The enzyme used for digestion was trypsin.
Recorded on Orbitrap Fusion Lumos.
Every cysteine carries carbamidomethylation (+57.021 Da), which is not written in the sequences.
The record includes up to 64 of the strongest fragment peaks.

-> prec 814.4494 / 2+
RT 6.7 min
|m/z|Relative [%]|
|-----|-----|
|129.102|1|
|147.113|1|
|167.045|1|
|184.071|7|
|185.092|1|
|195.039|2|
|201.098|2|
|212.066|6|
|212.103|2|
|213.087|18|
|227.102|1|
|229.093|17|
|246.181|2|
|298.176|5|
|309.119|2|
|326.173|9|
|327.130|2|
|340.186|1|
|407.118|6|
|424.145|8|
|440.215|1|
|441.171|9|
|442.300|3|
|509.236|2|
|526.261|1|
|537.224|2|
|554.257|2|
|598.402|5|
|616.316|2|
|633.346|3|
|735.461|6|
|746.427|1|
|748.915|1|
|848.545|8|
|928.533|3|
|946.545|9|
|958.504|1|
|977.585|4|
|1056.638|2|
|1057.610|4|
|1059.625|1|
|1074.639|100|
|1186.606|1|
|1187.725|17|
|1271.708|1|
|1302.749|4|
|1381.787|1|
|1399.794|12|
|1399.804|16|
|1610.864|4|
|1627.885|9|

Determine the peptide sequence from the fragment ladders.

The precursor, m/z 814.4494 with charge state 2+, has neutral mass 1626.884 Da.

y ladder (C-terminus first), start = water + proton (19.018):
y1 147.113: +128.095 = K
y2 246.181: +99.068 = V
y4 442.300: +196.119 = a gap that fits P + V (order open)
y5 598.402: +156.102 = R
y6 735.461: +137.059 = H
y7 848.545: +113.084 = L/I
y8 977.585: +129.040 = E
y9 1074.639: +97.054 = P
y10 1187.725: +113.086 = L/I
y11 1302.749: +115.024 = D
y12 1399.804: +97.055 = P
From the last y ion to the intact peptide (MH+): 228.09 = a gap that fits M + P, or N + N (order open)

Take a proton (1.007) as the start and read the b series from the N-terminus:
b2 229.093: +228.086 = a gap that fits M + P, or N + N (order open)
b4 441.171: +212.078 = a gap that fits D + P (order open)
b5 554.257: +113.086 = L/I

So far the sequence reads {228.086}PDLPELHR{196.119}VK, with masses in place of the unread parts. Mass does not tell L from I, so L stands for either.

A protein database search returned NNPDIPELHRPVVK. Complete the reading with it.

NN weighs 228.086, for the gap of 228.086.
PV weighs 196.121, for the gap of 196.119.
Peptide mass: 1626.884 Da (calculated).

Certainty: very strong
Matched peaks: 1074.639 = y9; 213.087 = internal PD; 229.093 = b2; 1187.725 = y10; 1399.804 = y12; 441.171 = b4; 1627.885 = p; 326.173 = internal PDI; 424.145 = b4-NH3; 848.545 = y7; 735.461 = y6; 212.066 = b2-NH3; 598.402 = y5; 1057.610 = y9-NH3; 1302.749 = y11; 977.585 = y8; 442.300 = y4; 633.346 = internal PELHR; 537.224 = b5-NH3; 212.103 = internal NP; 309.119 = b3-NH3; 1056.638 = y9-H2O; 554.257 = b5; 327.130 = internal NPD; 201.098 = a2; 246.181 = y2; 526.261 = a5; 1381.787 = y12-H2O; 227.102 = internal PE; 440.215 = internal NPDI; 748.915 = y13-NH3++; 147.113 = y1; 129.102 = y1-H2O; 340.186 = internal IPE; 185.092 = internal PD-CO